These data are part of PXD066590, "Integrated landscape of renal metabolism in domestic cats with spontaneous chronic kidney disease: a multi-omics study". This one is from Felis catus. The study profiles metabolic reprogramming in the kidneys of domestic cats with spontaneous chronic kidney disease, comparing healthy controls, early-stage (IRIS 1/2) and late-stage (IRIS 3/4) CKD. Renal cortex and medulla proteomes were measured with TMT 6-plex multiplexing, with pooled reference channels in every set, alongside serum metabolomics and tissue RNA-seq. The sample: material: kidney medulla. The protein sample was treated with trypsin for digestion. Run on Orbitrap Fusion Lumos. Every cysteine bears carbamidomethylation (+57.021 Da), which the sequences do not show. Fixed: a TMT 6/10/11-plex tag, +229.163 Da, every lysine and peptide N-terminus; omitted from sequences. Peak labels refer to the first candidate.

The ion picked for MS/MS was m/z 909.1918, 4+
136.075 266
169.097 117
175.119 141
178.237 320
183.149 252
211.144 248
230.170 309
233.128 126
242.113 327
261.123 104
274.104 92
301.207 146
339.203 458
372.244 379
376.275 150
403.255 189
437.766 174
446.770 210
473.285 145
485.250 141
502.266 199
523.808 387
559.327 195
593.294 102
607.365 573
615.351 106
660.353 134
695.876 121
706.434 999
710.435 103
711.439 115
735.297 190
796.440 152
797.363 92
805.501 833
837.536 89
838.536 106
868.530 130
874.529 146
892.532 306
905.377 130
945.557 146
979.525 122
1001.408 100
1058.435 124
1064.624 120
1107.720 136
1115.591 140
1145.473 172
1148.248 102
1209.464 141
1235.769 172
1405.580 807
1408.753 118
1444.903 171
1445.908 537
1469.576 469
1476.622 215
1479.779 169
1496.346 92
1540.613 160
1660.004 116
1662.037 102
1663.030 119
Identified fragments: y1 175.119; y3 485.250; y7 905.377; y10 1209.464; y12 1469.576; y12++ 735.297; y13 1540.613; b3 607.365; b4 706.434; b5 805.501; b6 892.532; b8 1064.624; b12 1408.753; b13 1479.779; y8-CH4SO 1001.408; y9-CH4SO 1058.435; y10-CH4SO 1145.473; y12-CH4SO 1405.580; y13-CH4SO 1476.622; b6-H2O 874.529; b7-H2O 945.557; int. ASD 274.104; int. PLQ 339.203; int. PLQY 502.266; int. PLQYL 615.351; imm(Y) 136.075; tag ion 230.170
Potential peptides: {"YTIVVSATASDAAPLQYLAPYSGCSM[+15.9949]GEYFR": "probable, 90%"}
PTMs: oxidation on M26 | Mass error: +0.3 ppm | Protein: ATP synthase subunit alpha (ATP5F1A, A0ABI7YD11) | Observed mass: 3632.738 Da | Stretches of unproven order: Y1-I3, A7-T8, A9-A12, P14-L18, P20-Y21, S22-C24, S25-E28, Y29-F30